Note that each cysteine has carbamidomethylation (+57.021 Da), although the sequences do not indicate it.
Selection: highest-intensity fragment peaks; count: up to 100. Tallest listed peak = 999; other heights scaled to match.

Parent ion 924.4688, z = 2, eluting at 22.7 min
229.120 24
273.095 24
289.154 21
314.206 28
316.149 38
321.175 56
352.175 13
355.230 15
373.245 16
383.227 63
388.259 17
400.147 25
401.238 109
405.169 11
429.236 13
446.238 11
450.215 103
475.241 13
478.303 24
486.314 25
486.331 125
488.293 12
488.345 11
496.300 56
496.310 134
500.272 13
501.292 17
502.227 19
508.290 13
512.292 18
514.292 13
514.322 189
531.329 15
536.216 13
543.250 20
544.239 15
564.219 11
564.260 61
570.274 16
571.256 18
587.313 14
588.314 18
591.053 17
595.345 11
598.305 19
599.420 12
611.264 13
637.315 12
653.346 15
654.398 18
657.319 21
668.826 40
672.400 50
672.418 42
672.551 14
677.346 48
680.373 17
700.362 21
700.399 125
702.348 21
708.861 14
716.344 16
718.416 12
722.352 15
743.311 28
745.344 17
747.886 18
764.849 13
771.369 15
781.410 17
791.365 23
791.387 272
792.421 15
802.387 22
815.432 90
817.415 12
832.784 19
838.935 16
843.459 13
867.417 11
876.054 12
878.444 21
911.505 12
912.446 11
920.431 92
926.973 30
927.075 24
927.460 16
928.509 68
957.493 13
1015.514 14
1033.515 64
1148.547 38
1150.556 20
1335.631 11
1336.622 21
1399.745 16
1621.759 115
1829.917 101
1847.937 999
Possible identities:
* LLSSLWDLENINESSK (99%)
PTMs: none | Calculated monoisotopic mass: 1846.9313 Da | Cleavages seen: 12 of 15 | Source protein: Protein DOP1 (DOP1, Q03921) | Position in protein: 608-623 | Precursor neutral mass: 1846.923 Da | Order not shown by the fragments: S14-K16
Fragment annotation: {"y3": 321.18, "y4": 450.22, "y5": 564.26, "y6": 677.35, "y7": 791.39, "y8": 920.43, "y9": 1033.52, "y10": 1148.55, "y14": 1621.76, "b3": 314.21, "b4": 401.24, "b5": 514.32, "b6": 700.40, "b7": 815.43, "b8": 928.51, "y9-H2O": 1015.51, "y14-H2O++": 802.39, "b4-H2O": 383.23, "b5-H2O": 496.31, "a4": 373.25, "precursor": 1847.94, "internal SLWD": 502.23, "internal WDLE": 544.24}

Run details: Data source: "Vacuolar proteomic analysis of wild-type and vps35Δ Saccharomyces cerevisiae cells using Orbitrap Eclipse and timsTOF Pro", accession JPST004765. Taxon: Saccharomyces cerevisiae. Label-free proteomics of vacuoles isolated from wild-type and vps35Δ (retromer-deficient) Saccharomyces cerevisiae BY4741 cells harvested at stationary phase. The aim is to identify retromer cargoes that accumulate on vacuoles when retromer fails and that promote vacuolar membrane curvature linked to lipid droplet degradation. Experimental condition: strain: BY4741; material: isolated vacuoles; genotype: wild type; time: stationary phase. Protease for the digest: trypsin.